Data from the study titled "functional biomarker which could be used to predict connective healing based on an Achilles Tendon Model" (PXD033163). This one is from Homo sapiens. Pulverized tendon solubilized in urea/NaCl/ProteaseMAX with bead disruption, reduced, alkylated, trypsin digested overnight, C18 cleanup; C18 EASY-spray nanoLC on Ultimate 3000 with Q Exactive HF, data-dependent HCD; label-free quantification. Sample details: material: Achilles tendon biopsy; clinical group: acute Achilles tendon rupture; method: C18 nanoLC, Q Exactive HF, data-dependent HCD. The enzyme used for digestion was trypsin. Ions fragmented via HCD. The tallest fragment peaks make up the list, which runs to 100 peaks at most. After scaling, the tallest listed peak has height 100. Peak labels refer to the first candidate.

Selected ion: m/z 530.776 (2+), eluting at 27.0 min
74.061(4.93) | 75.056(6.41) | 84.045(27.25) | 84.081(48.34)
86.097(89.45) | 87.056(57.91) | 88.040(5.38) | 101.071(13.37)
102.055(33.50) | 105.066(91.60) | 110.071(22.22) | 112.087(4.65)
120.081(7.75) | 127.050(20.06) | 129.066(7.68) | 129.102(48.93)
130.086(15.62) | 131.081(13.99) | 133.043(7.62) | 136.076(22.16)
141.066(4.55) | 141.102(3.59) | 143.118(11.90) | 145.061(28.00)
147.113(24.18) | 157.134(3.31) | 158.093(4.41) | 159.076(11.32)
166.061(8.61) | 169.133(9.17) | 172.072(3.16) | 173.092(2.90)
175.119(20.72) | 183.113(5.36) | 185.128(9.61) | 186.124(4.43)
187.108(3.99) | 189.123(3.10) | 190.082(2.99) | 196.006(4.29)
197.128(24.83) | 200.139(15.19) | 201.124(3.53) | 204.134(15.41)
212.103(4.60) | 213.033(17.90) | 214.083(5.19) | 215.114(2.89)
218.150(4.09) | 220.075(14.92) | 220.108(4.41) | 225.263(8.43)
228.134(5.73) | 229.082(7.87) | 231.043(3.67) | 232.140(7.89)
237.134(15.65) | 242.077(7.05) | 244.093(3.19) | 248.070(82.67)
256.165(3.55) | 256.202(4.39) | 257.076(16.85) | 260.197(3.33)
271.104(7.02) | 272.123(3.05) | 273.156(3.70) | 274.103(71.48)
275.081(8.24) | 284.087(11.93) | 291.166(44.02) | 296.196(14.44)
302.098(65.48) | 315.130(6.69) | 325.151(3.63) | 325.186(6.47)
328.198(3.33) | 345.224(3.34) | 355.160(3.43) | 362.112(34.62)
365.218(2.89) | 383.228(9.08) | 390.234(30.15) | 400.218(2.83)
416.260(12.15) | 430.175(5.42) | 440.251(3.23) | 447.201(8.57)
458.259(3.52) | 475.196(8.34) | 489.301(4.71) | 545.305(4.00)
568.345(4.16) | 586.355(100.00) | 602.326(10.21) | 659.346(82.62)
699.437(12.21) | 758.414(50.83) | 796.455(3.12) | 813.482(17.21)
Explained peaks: 147.11: y1 +K, 204.13: y2 +G, 291.17: y3 +S, 390.23: y4 +V, 489.30: y5 +V, 586.36: y6 +P, 699.44: y7 +I, 813.48: y8 +N, 248.07: b2 +SC(+57.02), 362.11: b3 +N, 475.20: b4 +I, 129.10: y1-H2O, 130.09: y1-NH3, 186.12: y2-H2O, 187.11: y2-NH3, 273.16: y3-H2O, 568.35: y6-H2O, 796.46: y8-NH3, 220.08: a2, 447.20: a4, 296.20: int PVV, 325.19: int NIP, 383.23: int PVVS, 440.25: int PVVSG, 84.08: K-NH3 immonium, 86.10: L/I immonium, 87.06: N immonium, 133.04: C(cam) immonium
Plausible peptides: {"SC(+57.02)NIPVVSGK": "high"}
Modifications: carbamidomethylation on C2 | Intensity explained: 43% | Bonds covered: 8 of 9 | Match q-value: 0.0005 | From protein: Fibrinogen beta chain (FGB, P02675) | Residues: 230-239 | Organism: Homo sapiens | Neutral mass: 1059.537 Da | Residues the ladder does not order: S1-C2